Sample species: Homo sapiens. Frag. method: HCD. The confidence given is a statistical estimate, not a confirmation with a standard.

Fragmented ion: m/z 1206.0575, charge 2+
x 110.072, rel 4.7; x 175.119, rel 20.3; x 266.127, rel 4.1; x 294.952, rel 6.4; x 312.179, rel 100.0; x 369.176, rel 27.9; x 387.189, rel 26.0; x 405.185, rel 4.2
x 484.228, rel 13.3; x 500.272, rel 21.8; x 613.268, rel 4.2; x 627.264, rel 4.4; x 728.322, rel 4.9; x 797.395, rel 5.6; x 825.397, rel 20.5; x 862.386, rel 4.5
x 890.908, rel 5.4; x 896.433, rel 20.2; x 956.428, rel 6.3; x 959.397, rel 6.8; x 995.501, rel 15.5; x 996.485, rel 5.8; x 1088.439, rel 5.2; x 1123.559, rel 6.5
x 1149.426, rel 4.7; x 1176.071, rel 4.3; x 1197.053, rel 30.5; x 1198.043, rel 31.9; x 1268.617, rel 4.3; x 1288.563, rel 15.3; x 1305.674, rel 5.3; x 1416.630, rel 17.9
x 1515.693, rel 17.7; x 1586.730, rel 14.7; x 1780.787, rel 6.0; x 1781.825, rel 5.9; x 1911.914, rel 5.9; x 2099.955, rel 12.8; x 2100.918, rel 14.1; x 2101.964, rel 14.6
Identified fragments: 175.12 y1 +R, 312.18 y2 +H, 484.23 y4 +GD, 613.27 y5 +E, 959.40 y8 +TMN, 1088.44 y9 +E, 1288.56 y11 +TV, 1416.63 y12 +Q, 1515.69 y13 +V, 1586.73 y14 +A, 890.91 y16++ +GH, 956.43 y17++ +M, 387.19 b4, 500.27 b5 +I, 825.40 b8 +MGH, 896.43 b9 +A, 995.50 b10 +V, 1123.56 b11 +Q, 2099.96 b20, 369.18 b4-H2O, 1305.67 b13-H2O, 1781.83 b17-NH3, 797.40 a8, 1197.05 precursor-H2O++, 266.13 internal GHA, 110.07 imm(H)
Leading candidate: [Acetyl]-SVTGIMGHAVQTVETMNEGDHR (99%)
Mods: acetylation on the N-terminus | Calculated monoisotopic mass: 2410.1005 Da | Precursor error: -0.0 ppm | Source protein: Gem-associated protein 6 (GEMIN6, Q8WXD5) | Location: 56-77 | Observed mass: 2410.100 Da | Order taken from the database: S1-G4, G7-H8, T12-V13, T15-N17, G19-D20